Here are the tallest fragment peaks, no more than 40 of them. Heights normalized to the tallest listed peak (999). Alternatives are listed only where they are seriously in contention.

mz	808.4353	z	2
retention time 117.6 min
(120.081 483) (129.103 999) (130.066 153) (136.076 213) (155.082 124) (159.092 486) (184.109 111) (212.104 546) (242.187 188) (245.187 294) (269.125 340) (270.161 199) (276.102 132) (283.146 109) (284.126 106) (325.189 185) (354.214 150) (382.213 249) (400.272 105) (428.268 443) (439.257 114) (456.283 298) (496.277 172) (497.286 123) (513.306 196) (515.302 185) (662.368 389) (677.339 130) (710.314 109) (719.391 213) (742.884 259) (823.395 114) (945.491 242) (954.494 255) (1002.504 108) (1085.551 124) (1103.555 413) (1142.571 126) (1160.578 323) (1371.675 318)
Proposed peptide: KIWSFGPEGTGPNLL
Certainty: firm
PTMs: none | Elemental formula: C76H114N18O21 | Monoisotopic mass: 1614.8406 Da | Backbone bonds with an ion: 11 of 14 | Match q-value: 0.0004 | Residues the ladder does not order: K1-I2, P7-E8, P12-N13
Fragment assignments:
  120.081 imm(F)
  155.082 int(GP)
  159.092 imm(W)
  184.109 int(PN-CO)
  212.104 int(PN)
  242.187 b2
  245.187 y2
  269.125 int(GPN)
  284.126 int(GPE)
  325.189 int(PNL)
  382.213 int(GPNL)
  400.272 a3
  428.268 b3
  439.257 y4-NH3
  456.283 y4
  496.277 y5-NH3
  497.286 b4-H2O
  513.306 y5
  515.302 b4
  662.368 b5
  677.339 b13-H2O^2+
  719.391 b6
  742.884 b14^2+
  945.491 b8
  954.494 y10
  1002.504 b9
  1085.551 b10-H2O
  1103.555 b10
  1142.571 b11-H2O
  1160.578 b11
  1371.675 b13

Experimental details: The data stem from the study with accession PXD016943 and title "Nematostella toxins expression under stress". Sample origin: Nematostella vectensis. Three female polyps per tube frozen in liquid nitrogen, lysed in 8 M urea/400 mM ammonium bicarbonate, centrifuged, BCA assay; 10 µg protein analysed by LC-MS/MS on Q Exactive Plus, label-free quantification, technical triplicates. Experimental condition: material: whole polyps (3 females pooled); strain: North Carolina population; treatment: control (20 °C, normal conditions). The proteins were cleaved with trypsin. The fragments were produced by HCD.